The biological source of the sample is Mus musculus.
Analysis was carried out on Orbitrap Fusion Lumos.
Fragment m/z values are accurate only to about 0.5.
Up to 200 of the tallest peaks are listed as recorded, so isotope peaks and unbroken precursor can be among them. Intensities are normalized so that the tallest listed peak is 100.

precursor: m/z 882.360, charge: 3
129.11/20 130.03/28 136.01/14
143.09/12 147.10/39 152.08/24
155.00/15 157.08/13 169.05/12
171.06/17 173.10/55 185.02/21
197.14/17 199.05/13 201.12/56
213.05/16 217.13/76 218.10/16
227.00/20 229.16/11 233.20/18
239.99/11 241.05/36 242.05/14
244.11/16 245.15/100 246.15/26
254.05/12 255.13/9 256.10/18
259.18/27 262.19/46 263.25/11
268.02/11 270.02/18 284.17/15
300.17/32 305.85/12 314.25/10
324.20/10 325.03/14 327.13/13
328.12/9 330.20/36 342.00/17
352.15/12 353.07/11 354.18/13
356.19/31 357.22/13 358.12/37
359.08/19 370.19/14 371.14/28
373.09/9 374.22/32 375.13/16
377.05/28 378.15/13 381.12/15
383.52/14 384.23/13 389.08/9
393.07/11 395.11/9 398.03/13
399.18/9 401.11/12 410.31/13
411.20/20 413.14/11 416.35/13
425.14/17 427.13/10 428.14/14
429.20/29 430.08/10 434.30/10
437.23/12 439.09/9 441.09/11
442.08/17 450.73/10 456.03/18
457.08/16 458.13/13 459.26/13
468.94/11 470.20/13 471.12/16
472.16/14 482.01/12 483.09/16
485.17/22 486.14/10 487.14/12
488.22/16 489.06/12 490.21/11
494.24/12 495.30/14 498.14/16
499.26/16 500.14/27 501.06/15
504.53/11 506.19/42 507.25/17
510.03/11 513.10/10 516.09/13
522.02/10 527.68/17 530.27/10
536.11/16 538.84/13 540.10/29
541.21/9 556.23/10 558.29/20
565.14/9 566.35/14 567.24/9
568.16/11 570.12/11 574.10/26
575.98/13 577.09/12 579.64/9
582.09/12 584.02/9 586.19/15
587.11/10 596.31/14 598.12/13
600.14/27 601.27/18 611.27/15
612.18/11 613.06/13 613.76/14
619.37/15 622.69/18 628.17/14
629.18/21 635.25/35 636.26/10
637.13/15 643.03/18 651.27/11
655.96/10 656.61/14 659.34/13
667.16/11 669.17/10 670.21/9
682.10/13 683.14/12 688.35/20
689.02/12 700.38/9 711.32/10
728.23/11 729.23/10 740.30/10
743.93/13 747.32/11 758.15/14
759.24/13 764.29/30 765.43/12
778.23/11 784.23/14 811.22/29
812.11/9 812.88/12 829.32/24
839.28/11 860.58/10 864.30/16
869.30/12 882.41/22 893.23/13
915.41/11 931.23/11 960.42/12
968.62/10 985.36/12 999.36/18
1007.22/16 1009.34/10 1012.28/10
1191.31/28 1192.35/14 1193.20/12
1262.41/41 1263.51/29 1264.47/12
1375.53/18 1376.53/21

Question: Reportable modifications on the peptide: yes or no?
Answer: Yes. Modification(s): phosphorylation on S14.

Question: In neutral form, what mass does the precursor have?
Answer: Using (m/z − 1.00728) × 3, the mass is 2644.058 Da.

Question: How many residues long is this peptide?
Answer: Its length is 23 residues.

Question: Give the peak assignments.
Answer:
| m/z | ion |
|---|---|
| 147.10 | y1 |
| 262.19 | y2 |
| 506.19 | y4 |
| 635.25 | y5 |
| 764.29 | y6 |
| 201.12 | b2 |
| 330.20 | b3 |
| 574.10 | b5 |
| 829.32 | b8 |
| 129.11 | y1-H2O |
| 245.15 | y2-NH3 |
| 488.22 | y4-H2O |
| 556.23 | b5-H2O |
| 740.30 | b7-H2O |
| 173.10 | a2 |
| 507.25 | y4 iso1 |
| 636.26 | y5 iso1 |
| 765.43 | y6 iso1 |

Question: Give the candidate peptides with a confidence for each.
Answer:
  AEEEDLAAVPFLAS[Phospho]DNEEEEDDK (prob. 0.99)

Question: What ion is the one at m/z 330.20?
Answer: The peak at m/z 330.20 is assigned to b3, which represents the first 3 residues (AEE), charge 1+.